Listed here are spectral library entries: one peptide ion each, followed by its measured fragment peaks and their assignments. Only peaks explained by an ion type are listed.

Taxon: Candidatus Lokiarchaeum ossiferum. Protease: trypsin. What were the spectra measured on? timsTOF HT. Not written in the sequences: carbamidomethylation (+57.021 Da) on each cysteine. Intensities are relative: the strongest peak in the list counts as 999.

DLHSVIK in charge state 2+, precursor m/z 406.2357
  211.1093 Th, 48 = b2-H2O
  292.1794 Th, 368 = y5^2+
  338.1847 Th, 123 = a3
  348.1653 Th, 289 = b3-H2O
  366.1763 Th, 408 = b3
  425.2142 Th, 63 = a4
  435.1959 Th, 546 = b4-H2O
  437.2519 Th, 244 = internal LHSV
  446.3000 Th, 343 = y4
  453.2113 Th, 445 = b4
  524.2838 Th, 205 = a5
  534.2681 Th, 999 = b5-H2O
  552.2762 Th, 480 = b5
  583.3595 Th, 881 = y5
  647.3578 Th, 162 = b6-H2O
  665.3693 Th, 223 = b6
P(correct): 0.90